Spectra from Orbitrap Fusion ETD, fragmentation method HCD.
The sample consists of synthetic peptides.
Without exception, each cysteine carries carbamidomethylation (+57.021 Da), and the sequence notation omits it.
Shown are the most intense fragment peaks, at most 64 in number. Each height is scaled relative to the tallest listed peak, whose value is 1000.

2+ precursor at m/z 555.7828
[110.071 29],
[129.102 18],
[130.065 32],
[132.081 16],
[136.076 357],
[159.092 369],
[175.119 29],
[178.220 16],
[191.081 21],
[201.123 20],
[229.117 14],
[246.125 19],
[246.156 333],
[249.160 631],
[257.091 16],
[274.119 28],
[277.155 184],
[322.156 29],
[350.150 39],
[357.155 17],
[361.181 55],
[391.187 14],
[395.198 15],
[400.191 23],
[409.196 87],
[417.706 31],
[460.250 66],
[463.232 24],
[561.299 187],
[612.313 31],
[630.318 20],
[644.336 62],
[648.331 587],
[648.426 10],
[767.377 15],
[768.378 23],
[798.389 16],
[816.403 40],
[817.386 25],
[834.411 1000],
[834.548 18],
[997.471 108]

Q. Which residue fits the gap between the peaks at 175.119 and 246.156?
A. The match is alanine (A): gap 71.037, residue mass 71.037.

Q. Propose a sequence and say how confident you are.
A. LYWSTVDAR
How sure: 99%

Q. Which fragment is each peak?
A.
136.076  imm(Y)
159.092  imm(W)
175.119  y1
201.123  int. TV
246.125  int. WS-CO
246.156  y2
249.160  a2
274.119  int. WS
277.155  b2
322.156  int. YW-CO
350.150  int. YW
361.181  y3
409.196  y7-NH3(2+)
417.706  y7(2+)
460.250  y4
463.232  b3
561.299  y5
630.318  y6-H2O
648.331  y6
816.403  y7-H2O
817.386  y7-NH3
834.411  y7
997.471  y8

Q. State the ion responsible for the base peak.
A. m/z 834.411 is due to y7, that is, the last 7 residues (WSTVDAR), charge 1+.